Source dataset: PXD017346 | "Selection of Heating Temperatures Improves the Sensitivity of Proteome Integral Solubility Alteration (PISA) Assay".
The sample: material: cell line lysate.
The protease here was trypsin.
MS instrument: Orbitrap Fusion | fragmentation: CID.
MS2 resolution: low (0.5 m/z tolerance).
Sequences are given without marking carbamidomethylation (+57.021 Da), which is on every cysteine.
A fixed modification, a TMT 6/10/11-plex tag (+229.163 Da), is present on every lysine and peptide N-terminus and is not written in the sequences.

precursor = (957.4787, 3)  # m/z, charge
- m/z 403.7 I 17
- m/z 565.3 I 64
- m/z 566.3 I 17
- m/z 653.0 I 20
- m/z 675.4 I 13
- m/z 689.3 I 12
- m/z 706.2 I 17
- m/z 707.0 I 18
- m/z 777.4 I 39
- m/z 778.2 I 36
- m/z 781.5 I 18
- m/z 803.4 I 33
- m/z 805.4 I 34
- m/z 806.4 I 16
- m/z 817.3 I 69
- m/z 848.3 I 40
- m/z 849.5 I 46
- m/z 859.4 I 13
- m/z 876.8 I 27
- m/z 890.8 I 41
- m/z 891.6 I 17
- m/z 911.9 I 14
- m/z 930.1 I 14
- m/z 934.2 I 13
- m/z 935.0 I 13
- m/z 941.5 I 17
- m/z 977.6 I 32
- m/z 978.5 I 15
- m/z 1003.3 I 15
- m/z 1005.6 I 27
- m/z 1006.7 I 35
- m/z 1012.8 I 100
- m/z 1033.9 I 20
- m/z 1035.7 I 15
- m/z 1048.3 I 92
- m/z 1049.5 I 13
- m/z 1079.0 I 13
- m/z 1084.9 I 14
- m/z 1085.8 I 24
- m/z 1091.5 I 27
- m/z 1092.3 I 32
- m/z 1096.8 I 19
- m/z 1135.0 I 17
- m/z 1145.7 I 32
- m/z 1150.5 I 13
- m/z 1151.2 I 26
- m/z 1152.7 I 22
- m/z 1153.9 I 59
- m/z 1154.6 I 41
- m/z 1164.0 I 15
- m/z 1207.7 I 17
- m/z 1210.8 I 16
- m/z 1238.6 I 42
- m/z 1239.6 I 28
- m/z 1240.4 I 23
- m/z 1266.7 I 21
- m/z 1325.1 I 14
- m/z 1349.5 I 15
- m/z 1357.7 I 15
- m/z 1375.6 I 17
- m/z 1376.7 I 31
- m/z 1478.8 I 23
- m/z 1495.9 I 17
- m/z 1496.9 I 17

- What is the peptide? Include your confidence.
  1. DITFVAEFLTEHFNEAPDLYNR, probability 99%

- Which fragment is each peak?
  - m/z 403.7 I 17 none
- m/z 565.3 I 64 y4
- m/z 566.3 I 17 y4 iso1
- m/z 653.0 I 20 none
- m/z 675.4 I 13 none
- m/z 689.3 I 12 none
- m/z 706.2 I 17 b4
- m/z 707.0 I 18 none
- m/z 777.4 I 39 y6
- m/z 778.2 I 36 none
- m/z 781.5 I 18 none
- m/z 803.4 I 33 y13 2+
- m/z 805.4 I 34 b5
- m/z 806.4 I 16 b5 iso1
- m/z 817.3 I 69 b12 2+
- m/z 848.3 I 40 y7
- m/z 849.5 I 46 none
- m/z 859.4 I 13 none
- m/z 876.8 I 27 none
- m/z 890.8 I 41 b13 2+
- m/z 891.6 I 17 none
- m/z 911.9 I 14 none
- m/z 930.1 I 14 none
- m/z 934.2 I 13 none
- m/z 935.0 I 13 none
- m/z 941.5 I 17 none
- m/z 977.6 I 32 y8
- m/z 978.5 I 15 y8 iso1
- m/z 1003.3 I 15 none
- m/z 1005.6 I 27 b7
- m/z 1006.7 I 35 none
- m/z 1012.8 I 100 none
- m/z 1033.9 I 20 y17 2+
- m/z 1035.7 I 15 none
- m/z 1048.3 I 92 none
- m/z 1049.5 I 13 none
- m/z 1079.0 I 13 none
- m/z 1084.9 I 14 none
- m/z 1085.8 I 24 none
- m/z 1091.5 I 27 y9
- m/z 1092.3 I 32 none
- m/z 1096.8 I 19 none
- m/z 1135.0 I 17 none
- m/z 1145.7 I 32 none
- m/z 1150.5 I 13 none
- m/z 1151.2 I 26 none
- m/z 1152.7 I 22 b8
- m/z 1153.9 I 59 b18 2+
- m/z 1154.6 I 41 none
- m/z 1164.0 I 15 none
- m/z 1207.7 I 17 none
- m/z 1210.8 I 16 none
- m/z 1238.6 I 42 y10
- m/z 1239.6 I 28 y10 iso1
- m/z 1240.4 I 23 none
- m/z 1266.7 I 21 none
- m/z 1325.1 I 14 none
- m/z 1349.5 I 15 none
- m/z 1357.7 I 15 none
- m/z 1375.6 I 17 y11
- m/z 1376.7 I 31 none
- m/z 1478.8 I 23 none
- m/z 1495.9 I 17 b11
- m/z 1496.9 I 17 b11 iso1

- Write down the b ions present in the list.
  b4, b5, b7, b8, b11, b12, b13 and b18.

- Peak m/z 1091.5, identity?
  m/z 1091.5 is y9: the last 9 residues (NEAPDLYNR), charge 1+.

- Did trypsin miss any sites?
  Zero.